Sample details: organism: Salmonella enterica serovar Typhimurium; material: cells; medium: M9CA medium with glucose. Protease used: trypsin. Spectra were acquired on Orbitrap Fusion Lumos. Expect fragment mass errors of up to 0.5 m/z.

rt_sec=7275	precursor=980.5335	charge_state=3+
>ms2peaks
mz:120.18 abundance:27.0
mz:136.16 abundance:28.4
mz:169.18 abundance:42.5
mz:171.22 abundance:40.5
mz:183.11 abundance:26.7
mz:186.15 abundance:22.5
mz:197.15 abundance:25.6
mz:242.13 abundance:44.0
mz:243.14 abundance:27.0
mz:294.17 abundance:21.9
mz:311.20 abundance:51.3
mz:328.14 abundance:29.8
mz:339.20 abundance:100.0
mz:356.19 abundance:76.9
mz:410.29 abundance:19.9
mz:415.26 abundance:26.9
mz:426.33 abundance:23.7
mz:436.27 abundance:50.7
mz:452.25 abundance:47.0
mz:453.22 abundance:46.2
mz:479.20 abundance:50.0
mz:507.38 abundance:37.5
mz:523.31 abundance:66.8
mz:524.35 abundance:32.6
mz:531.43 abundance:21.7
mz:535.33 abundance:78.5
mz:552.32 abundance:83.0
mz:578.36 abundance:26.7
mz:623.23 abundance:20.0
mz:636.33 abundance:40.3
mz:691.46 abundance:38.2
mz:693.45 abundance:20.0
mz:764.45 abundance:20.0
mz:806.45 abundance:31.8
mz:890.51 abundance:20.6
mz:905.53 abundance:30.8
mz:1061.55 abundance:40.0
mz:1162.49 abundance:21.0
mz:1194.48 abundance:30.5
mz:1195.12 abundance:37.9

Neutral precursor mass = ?
2938.579 Da = 3 × (m/z − 1.00728).

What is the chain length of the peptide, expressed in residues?
28 residues.

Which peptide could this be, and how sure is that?
LGANPVPLQLAIGAEEGFTGVVDLVK[+57.0215]M[+15.9949]K, probability 90%

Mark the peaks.
294.17	y2
479.20	y3
578.36	y4
691.46	y5
806.45	y6
905.53	y7
1061.55	y9
531.43	y9^2
1162.49	y10
764.45	y21^3
1195.12	y22^2
171.22	b2
242.13	b3
356.19	b4
552.32	b6
890.51	b9
339.20	b4-17
436.27	b5-17
535.33	b6-17
328.14	a4
120.18	immonium F

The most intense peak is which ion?
The peak at m/z 339.20 belongs to b4-17, i.e. the first 4 residues (LGAN), charge 1+ after loss of ammonia.

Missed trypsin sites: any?
Count: 0.